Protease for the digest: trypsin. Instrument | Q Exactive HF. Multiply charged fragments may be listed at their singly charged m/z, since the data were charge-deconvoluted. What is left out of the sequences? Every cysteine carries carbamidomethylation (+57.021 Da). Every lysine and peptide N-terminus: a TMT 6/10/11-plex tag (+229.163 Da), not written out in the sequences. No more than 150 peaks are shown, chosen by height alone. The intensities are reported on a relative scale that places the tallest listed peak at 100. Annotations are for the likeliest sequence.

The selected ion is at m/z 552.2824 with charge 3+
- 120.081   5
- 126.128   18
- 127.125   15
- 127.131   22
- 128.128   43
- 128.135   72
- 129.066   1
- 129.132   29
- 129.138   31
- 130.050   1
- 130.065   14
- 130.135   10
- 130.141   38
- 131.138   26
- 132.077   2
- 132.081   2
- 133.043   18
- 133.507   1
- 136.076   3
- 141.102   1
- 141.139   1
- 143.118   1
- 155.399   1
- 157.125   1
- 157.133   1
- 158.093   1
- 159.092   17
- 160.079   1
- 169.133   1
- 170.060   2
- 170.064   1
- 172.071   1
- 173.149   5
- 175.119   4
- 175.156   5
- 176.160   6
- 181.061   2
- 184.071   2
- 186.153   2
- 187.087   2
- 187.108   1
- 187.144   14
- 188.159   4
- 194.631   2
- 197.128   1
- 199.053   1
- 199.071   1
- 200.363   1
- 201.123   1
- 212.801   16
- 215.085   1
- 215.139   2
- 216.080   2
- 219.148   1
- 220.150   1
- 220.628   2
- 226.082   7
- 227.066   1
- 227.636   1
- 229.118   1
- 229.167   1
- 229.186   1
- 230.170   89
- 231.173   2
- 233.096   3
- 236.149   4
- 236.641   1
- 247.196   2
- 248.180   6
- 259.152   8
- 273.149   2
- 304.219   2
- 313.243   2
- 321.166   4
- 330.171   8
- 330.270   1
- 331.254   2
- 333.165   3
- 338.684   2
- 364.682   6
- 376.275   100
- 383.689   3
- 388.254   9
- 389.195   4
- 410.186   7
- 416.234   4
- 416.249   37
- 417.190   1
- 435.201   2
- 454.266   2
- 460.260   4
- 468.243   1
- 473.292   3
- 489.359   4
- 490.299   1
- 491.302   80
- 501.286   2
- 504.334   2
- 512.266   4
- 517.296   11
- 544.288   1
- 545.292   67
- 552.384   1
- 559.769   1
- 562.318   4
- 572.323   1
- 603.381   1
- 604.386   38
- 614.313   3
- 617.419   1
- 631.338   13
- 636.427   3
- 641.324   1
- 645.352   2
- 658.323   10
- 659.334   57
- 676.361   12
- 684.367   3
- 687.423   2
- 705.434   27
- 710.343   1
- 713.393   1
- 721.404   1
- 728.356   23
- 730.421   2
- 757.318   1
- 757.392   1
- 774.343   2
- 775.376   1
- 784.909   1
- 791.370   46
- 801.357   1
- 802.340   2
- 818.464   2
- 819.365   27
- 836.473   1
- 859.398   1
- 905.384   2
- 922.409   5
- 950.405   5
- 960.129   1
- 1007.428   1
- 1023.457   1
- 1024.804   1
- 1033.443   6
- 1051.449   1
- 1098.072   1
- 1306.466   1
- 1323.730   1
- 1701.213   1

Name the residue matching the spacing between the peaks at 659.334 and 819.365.
The distance between the peaks is 160.031, which fits the residue mass of cysteine (C) with carbamidomethylation, 160.031.

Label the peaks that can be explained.
ion	m/z
y(1)	376.275
y(2)	491.302
y(3)	604.386
y(4)	705.434
y(5)	836.473
b(1)	416.249
b(2)	545.292
b(3)	659.334
b(4)	819.365
b(5)	950.405
b(6)	1051.449
y(2)-H2O	473.292
y(4)-H2O	687.423
y(5)-H2O	818.464
b(3)-H2O	641.324
b(4)-H2O	801.357
b(4)-NH3	802.340
b(6)-H2O	1033.443
a(1)	388.254
a(2)	517.296
a(3)	631.338
a(4)	791.370
a(5)	922.409
a(6)	1023.457
TI-CO internal	187.144
TI-H2O internal	197.128
ID-CO internal	201.123
MT-H2O internal	215.085
TI internal	215.139
ID internal	229.118
MT internal	233.096
Imm-C(cam)	133.043
Imm-W	159.092
cleaved tag	230.170
reporter ion	126.128
reporter ion	127.125
reporter ion	127.131
reporter ion	128.128
reporter ion	128.135
reporter ion	129.132
reporter ion	129.138
reporter ion	130.135
reporter ion	130.141
reporter ion	131.138
cleaved tag isotope	231.173

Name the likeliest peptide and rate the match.
WENCMTIDK, probability 99%

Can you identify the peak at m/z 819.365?
At m/z 819.365 the ion is b(4), which denotes the first 4 residues (WENC), charge 1+.